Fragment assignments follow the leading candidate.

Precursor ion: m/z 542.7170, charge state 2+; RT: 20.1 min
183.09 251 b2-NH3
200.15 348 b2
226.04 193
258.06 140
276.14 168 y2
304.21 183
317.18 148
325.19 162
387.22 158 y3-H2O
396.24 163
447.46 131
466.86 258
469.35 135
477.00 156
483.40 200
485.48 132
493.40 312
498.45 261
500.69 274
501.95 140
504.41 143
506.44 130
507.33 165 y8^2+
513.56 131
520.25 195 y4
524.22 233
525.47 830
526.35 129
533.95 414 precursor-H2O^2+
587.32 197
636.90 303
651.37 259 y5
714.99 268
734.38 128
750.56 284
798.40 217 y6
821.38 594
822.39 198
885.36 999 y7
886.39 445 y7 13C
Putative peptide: AQSM[Oxidation]MDEEK, 85%; alternatively AQSMM[Oxidation]DEEK, 15%
Positional isomers that this scan does not fully resolve.
Calculated mass: 1083.4213 Da; Precursor neutral mass: 1083.419 Da; Order taken from the database: D6-E7, E8-K9

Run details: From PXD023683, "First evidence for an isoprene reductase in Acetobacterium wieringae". Sample details: organism: enrichment culture (Acetobacterium wieringae and Comamonas sp.); material: cells; medium: H2/bicarbonate minimal medium; treatment: isoprene; time: 10 days. The proteins were cleaved with trypsin. How were the spectra acquired? On Orbitrap Fusion Lumos, using HCD. Fragment m/z values are accurate only to about 0.5.